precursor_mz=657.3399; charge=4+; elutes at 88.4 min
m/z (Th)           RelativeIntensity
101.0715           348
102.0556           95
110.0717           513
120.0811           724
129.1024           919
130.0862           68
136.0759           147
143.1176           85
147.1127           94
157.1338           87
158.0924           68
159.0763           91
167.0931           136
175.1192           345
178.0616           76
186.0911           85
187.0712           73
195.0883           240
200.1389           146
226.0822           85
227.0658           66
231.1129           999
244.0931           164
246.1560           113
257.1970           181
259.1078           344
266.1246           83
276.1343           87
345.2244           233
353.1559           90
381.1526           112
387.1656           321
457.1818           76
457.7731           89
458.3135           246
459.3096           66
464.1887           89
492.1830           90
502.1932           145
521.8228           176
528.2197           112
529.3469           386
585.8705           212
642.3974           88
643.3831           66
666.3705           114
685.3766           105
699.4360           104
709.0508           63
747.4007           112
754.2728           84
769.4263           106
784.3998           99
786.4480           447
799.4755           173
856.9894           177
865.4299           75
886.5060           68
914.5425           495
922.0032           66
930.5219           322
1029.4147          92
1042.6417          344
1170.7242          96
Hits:
* (-17.03)-QFQDAGHFDAENIKKKQEALVAR: 0.99
Calculated monoisotopic mass: 2625.3299 Da; Intensity explained: 77%; Backbone bonds with an ion: 18 of 22; Protein match: Spectrin alpha chain, non-erythrocytic 1 (SPTAN1, Q13813); Location: 743-765; Species: Homo sapiens; Precursor neutral mass: 2625.330 Da; Order taken from the database: Q1-F2, A10-E11, N12-I13, Q17-E18
Identified fragments:
- 175.1192: y1 +R
- 246.1560: y2 +A
- 345.2244: y3 +V
- 458.3135: y4 +L
- 529.3469: y5 +A
- 786.4480: y7 +QE
- 914.5425: y8 +K
- 457.7731: y8++
- 1042.6417: y9 +K
- 521.8228: y9++
- 1170.7242: y10 +K
- 585.8705: y10++
- 699.4360: y12++ +NI
- 799.4755: y14++ +AE
- 856.9894: y15++ +D
- 930.5219: y16++ +F
- 666.3705: y17+++ +H
- 685.3766: y18+++ +G
- 709.0508: y19+++ +A
- 747.4007: y20+++ +D
- 259.1078: b2 +(-17.03)-QF
- 387.1656: b3 +Q
- 502.1932: b4 +D
- 1029.4147: b9
- 158.0924: y1-NH3
- 769.4263: y7-NH3
- 922.0032: y16-NH3++
- 231.1129: a2
- 159.0763: int. DA-CO
- 167.0931: int. GH-CO
- 187.0712: int. DA
- 195.0883: int. GH
- 244.0931: int. QD
- 257.1970: int. KK
- 266.1246: int. AGH
- 276.1343: int. FQ
- 381.1526: int. DAGH
- 457.1818: int. GHFD
- 101.0715: imm(Q)
- 102.0556: imm(E)
- 110.0717: imm(H)
- 120.0811: imm(F)

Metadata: This one is from Homo sapiens. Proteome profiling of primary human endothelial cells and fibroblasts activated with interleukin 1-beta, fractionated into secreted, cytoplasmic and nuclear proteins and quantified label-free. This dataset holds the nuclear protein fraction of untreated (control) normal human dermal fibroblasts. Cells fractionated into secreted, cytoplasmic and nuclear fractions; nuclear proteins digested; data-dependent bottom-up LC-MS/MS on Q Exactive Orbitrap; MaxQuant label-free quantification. enzyme=trypsin. Fragmentation was done with HCD.